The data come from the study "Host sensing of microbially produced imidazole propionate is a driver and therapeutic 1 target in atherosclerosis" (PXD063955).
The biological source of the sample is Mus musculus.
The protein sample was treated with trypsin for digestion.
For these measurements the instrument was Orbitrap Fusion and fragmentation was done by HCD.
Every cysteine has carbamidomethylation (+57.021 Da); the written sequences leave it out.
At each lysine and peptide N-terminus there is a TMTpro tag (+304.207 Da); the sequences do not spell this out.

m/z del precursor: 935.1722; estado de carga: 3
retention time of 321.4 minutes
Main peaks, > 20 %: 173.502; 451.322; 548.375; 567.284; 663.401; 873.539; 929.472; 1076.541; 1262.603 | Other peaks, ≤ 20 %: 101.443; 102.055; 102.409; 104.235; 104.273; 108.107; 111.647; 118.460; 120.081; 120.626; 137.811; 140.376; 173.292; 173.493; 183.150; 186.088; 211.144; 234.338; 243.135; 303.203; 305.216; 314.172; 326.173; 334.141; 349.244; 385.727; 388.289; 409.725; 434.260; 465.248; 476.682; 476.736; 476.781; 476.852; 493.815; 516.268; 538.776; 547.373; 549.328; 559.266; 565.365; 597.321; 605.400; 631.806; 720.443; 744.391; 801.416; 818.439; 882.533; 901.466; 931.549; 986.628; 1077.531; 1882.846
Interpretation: EYFGQFGEIEAIELPIDPK - 99%
PTMs: only the fixed ones
Calculated mass: 2802.4977 Da
Mass error: -1.0 ppm
Matched intensity: 63%
Cleavages seen: 12 of 18
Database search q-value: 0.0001
Assignments: 451.322 [y1] | 548.375 [y2] | 663.401 [y3] | 873.539 [y5] | 986.628 [y6] | 493.815 [y6++] | 434.260 [b1] | 597.321 [b2] | 744.391 [b3] | 801.416 [b4] | 929.472 [b5] | 1076.541 [b6] | 1262.603 [b8] | 549.328 [y7-H2O++] | 183.150 [int(LP-CO)] | 186.088 [int(GQ)] | 211.144 [int(LP)] | 243.135 [int(EI)] | 314.172 [int(IEA)] | 326.173 [int(PID)] | 334.141 [int(FGE)] | 102.055 [immonium E] | 120.081 [immonium F] | 305.216 [tag ion]